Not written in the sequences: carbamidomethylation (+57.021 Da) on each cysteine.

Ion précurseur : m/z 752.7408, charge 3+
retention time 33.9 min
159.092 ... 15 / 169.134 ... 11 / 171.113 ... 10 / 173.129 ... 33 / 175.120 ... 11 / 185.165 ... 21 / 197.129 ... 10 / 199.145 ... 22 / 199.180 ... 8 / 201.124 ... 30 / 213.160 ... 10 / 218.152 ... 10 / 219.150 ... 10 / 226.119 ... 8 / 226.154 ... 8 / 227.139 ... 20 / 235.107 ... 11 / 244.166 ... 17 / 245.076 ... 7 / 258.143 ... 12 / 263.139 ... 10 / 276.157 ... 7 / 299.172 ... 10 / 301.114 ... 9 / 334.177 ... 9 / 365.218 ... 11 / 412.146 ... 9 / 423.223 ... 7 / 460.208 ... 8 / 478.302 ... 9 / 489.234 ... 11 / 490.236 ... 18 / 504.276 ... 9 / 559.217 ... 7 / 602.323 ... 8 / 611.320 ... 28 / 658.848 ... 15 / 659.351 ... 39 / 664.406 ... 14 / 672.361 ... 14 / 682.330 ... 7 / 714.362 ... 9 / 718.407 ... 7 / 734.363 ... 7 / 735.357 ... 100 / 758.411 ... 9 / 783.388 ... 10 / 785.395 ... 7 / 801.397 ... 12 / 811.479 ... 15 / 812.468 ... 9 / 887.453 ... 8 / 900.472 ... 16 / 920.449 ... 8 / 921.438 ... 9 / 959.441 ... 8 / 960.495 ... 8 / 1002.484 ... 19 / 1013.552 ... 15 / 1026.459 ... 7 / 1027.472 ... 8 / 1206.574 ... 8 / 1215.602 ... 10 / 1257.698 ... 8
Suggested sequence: SLVTGLWGKVNVDEVGGEALGR - 0.90
Modifications: none
Precursor mass error: +4.2 ppm
Intensity explained: 23%
Bond coverage: 8 of 21
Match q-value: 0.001
Precursor neutral mass: 2255.201 Da
Order not fixed by the main ion series: S1-L2, V3-V10, N11-V12, G17-G21
Peak labels:
y7: 659.351
a2: 173.129
b2: 201.124
y10: 1002.484
imm(W): 159.092
int(VTG): 258.143
y1: 175.120
y12: 1215.602
y8: 758.411
y9: 887.453
y6: 602.323

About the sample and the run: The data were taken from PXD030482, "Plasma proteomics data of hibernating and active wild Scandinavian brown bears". Taxon: Ursus arctos arctos. EDTA plasma denatured with deoxycholate, reduced, alkylated, 50K MWCO filtration, permeate trypsin digested, StageTip desalted; nanoLC (C18, 60 min gradient) Q Exactive HF, data-dependent top-20 HCD, positive mode. The peptides result from digestion with trypsin. Which instrument and fragmentation? Q Exactive HF and HCD.